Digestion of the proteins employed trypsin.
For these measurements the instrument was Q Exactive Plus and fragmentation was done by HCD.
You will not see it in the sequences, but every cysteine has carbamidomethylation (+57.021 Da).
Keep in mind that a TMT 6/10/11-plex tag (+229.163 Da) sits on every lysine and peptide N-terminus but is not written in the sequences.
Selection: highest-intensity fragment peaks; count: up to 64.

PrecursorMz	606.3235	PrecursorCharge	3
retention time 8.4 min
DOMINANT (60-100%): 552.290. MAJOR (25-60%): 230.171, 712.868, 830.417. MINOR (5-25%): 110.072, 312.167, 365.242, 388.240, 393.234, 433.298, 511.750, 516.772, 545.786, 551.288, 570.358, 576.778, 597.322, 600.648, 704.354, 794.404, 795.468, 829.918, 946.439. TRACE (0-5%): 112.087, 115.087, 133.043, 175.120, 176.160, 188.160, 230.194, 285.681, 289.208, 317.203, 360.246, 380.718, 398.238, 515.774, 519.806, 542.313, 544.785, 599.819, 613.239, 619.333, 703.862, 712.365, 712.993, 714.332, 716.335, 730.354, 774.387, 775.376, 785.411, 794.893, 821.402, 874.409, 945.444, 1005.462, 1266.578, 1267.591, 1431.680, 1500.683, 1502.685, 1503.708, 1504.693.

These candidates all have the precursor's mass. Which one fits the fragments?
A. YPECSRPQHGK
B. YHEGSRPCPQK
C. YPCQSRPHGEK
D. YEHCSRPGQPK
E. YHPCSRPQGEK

YPECSRPQHGK, labeled A.

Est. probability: 0.99
Fragment assignments:
  110.072 imm(H)
  112.087 imm(R-NH3)
  133.043 imm(C(cam))
  230.171 cleaved tag
  285.681 y3++
  365.242 a1
  393.234 b1
  398.238 y5++
  433.298 y2
  511.750 b6++
  519.806 y7++
  570.358 y3
  599.819 y8++
  600.648 prec-NH3+++
  619.333 b3
  703.862 y10-H2O++
  704.354 y10-NH3++
  712.868 y10++
  795.468 y5
  1005.462 b6-NH3